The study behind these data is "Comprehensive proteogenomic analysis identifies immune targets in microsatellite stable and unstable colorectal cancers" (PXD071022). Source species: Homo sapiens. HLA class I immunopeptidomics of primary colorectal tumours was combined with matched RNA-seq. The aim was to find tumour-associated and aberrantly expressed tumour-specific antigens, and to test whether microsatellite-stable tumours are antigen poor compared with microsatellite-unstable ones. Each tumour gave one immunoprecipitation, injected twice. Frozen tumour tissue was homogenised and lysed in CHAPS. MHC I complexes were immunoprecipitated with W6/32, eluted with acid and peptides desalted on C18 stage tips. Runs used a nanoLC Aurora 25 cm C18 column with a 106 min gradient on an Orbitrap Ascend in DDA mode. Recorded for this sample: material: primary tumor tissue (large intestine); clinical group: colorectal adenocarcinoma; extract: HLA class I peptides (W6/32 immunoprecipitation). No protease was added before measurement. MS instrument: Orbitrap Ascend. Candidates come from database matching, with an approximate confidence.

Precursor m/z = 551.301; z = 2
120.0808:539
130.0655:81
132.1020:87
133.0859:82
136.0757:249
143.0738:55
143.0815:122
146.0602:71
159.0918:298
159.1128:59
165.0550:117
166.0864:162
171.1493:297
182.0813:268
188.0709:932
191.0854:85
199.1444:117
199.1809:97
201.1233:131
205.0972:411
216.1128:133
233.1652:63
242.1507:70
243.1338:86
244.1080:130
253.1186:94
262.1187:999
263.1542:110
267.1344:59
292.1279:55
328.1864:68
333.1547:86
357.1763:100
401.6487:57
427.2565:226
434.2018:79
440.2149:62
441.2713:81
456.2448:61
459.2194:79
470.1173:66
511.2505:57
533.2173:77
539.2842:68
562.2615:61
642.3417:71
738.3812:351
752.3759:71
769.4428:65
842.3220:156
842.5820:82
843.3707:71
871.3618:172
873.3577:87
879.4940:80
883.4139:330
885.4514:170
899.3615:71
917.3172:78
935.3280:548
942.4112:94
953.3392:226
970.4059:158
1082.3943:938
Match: VVIDLQTAGW
Probability: 0.99
Modified residues: none
Calculated monoisotopic mass: 1100.5866 Da
Matched intensity: 29%
Source protein: LLGL scribble cell polarity complex component 2 (LLGL2, Q6P1M3)
Location: 362-371
Precursor neutral mass: 1100.587 Da
Order not shown by the fragments: I3-D4
Annotation:
imm(W): 159.0918
a2: 171.1493
b2: 199.1444
y1: 205.0972
y2-H2O: 244.1080
y2: 262.1187
internal VID: 328.1864
y3: 333.1547
internal DLQ: 357.1763
b4: 427.2565
y4: 434.2018
internal VIDL: 441.2713
y5: 562.2615
b7: 769.4428
b9-H2O: 879.4940
y8-H2O: 885.4514